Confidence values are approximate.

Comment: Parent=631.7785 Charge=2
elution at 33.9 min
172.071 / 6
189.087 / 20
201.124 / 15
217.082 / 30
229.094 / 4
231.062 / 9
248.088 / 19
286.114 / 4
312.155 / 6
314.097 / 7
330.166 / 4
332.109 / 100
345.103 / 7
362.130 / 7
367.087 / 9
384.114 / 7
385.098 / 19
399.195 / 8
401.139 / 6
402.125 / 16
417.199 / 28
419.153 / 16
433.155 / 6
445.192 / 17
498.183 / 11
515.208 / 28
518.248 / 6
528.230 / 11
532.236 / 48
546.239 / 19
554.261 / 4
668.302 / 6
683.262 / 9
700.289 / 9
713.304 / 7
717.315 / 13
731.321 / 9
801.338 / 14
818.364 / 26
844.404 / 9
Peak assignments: y2 248.09 | y3 362.13 | y4 419.15 | y5 532.24 | y7 717.32 | y8 818.36 | b2 217.08 | b3 332.11 | b4 445.19 | b5 546.24 | b7 731.32 | b8 844.40 | y2-NH3 231.06 | y3-NH3 345.10 | y4-H2O 401.14 | y4-NH3 402.13 | y5-NH3 515.21 | y7-NH3 700.29 | y8-NH3 801.34 | b3-H2O 314.10 | b5-H2O 528.23 | b7-H2O 713.30 | a2 189.09 | a4 417.20 | a5 518.25 | internal GN 172.07 | internal NN 229.09 | internal GNN 286.11 | internal DIT-H2O 312.16 | internal DIT 330.17 | internal LGNN 399.20
Leading candidate: SEDITGQLGNND (prob. 99%)
Precursor mass error: +0.2 ppm
Protein match: Telomerase-binding protein EST1A (SMG6, Q86US8)
Taxon: Homo sapiens
Residues the ladder does not order: S1-E2, G6-Q7, N11-D12

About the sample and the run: The specimen is from Homo sapiens. Frag. method: HCD.